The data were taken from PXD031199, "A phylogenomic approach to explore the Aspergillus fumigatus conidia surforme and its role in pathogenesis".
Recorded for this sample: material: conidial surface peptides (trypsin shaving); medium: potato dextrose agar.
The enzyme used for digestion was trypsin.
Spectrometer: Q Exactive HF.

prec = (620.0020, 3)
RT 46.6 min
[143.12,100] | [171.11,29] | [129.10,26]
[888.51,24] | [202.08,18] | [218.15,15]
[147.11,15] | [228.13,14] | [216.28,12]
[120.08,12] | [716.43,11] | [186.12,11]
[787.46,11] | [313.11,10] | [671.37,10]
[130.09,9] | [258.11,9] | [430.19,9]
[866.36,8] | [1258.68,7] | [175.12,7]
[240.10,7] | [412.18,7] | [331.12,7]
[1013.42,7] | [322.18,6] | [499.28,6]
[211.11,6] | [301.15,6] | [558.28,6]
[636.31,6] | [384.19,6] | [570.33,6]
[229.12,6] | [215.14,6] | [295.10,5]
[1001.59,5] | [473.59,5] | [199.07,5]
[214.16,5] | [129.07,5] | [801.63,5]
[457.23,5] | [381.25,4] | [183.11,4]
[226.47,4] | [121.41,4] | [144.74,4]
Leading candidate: GLESNVEQITAGKEAIAK
Match confidence: 90%
Also possible: none in contention
Mods: none
Elemental formula: C79H136N22O29
Monoisotopic mass: 1856.9844 Da
Precursor mass error: -0.1 ppm
Share of listed intensity explained: 68%
Observed mass: 1856.984 Da
Marked peaks: 129.07 int(AG), 129.10 y(1)-H2O, 130.09 y(1)-NH3, 143.12 a(2), 147.11 y(1), 171.11 b(2), 186.12 int(GK), 202.08 int(SN), 211.11 int(VE-H2O), 215.14 int(IT), 218.15 y(2), 229.12 int(VE), 240.10 int(EQ-H2O), 258.11 int(EQ), 301.15 int(SNV), 313.11 int(ESN-H2O), 331.12 int(ESN), 430.19 int(ESNV), 716.43 y(7), 787.46 y(8), 888.51 y(9), 1001.59 y(10), 1258.68 y(12)